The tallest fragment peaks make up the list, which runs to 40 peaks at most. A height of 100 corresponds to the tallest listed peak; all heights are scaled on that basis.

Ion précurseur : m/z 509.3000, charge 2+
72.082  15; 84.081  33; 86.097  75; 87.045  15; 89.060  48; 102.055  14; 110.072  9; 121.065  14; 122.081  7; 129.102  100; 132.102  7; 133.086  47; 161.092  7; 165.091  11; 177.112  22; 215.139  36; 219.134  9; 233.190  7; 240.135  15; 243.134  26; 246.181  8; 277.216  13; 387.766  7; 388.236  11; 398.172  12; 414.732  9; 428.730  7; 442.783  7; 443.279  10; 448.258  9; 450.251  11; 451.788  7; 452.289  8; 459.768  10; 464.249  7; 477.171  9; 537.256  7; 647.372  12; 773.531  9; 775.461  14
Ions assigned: 86.097 [immonium L/I], 215.139 [a2], 84.081 [immonium K-NH3], 243.134 [b2], 72.082 [immonium V], 775.461 [y7], 102.055 [immonium E], 647.372 [y6], 388.236 [y7²⁺], 246.181 [y2]
Peptide matches:
- LEKSVSQKV (probable, 90%)
Mods: none
Theoretical neutral mass: 1016.5866 Da
Cleavages seen: 3 of 8
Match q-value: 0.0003
Species: Homo sapiens
Stretches of unproven order: L1-E2, S4-Q7, K8-V9

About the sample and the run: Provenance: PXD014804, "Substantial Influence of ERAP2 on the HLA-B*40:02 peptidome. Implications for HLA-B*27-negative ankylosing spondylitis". The origin of the sample is Homo sapiens. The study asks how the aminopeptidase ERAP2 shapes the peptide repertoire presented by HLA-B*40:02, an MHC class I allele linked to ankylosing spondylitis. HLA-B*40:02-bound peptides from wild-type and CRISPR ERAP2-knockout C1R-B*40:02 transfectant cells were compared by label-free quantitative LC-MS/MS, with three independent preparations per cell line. Experimental condition: strain: HMy2.C1R transfected with HLA-B*40:02; material: B lymphoblastoid cells; extract: HLA class I-bound peptides (W6/32 immunoaffinity, acid elution). No protease digestion was performed before the peptides were measured. Fragmentation: HCD; instrument: Q Exactive.